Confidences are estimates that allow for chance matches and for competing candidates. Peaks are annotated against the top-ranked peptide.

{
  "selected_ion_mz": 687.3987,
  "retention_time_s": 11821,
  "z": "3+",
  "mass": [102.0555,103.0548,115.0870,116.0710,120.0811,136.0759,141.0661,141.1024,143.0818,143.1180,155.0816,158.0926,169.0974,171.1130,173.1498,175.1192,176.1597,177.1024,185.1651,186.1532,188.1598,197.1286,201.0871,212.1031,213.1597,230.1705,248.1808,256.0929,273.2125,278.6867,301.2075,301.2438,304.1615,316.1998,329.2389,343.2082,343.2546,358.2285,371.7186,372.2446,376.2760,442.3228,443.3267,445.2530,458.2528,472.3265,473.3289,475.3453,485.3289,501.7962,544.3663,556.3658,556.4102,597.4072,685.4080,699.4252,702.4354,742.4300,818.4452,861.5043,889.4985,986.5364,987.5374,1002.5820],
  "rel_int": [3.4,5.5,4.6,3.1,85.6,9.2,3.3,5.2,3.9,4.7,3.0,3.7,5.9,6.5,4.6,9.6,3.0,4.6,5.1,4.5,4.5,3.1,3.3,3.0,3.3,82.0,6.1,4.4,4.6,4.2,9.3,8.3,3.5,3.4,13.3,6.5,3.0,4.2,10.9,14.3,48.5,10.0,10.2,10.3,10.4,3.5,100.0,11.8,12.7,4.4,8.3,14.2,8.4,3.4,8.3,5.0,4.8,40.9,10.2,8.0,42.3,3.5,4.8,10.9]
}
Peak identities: 376.2760 -> y1 +K[TMT6plex]; 473.3289 -> y2 +P; 544.3663 -> y3 +A; 702.4354 -> y5 +GT; 301.2075 -> b1 +[TMT6plex]-A; 372.2446 -> b2 +A; 485.3289 -> b3 +L; 556.3658 -> b4 +A; 685.4080 -> b5 +E; 742.4300 -> b6 +G; 889.4985 -> b7 +F; 1002.5820 -> b8 +L; 343.2082 -> y5-NH3^2; 273.2125 -> a1; 861.5043 -> a7; 115.0870 -> internal-AA-CO; 141.1024 -> internal-AP-CO; 143.0818 -> internal-AA; 143.1180 -> internal-VA-CO; 169.0974 -> internal-AP; 171.1130 -> internal-VA; 185.1651 -> internal-LV-CO; 201.0871 -> internal-AE; 213.1597 -> internal-LV; 102.0555 -> immonium E; 120.0811 -> immonium F; 230.1705 -> tag ion
Call: [TMT6plex]-AALAEGFLVAADGTAPK[TMT6plex]
Chance of being right: 99%
Modifications: a TMT 6/10/11-plex tag on the N-terminus and a TMT 6/10/11-plex tag on K17
Share of listed intensity explained: 71%
Bonds covered: 12 of 16
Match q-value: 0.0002
Neutral mass: 2059.174 Da
Order not fixed by the main ion series: V9-D12, G13-T14

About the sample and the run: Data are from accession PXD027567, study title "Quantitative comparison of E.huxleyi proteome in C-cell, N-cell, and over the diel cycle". The sample was taken from Emiliania huxleyi. Digestion enzyme: trypsin. For these measurements the instrument was Q Exactive HF and fragmentation was done by HCD.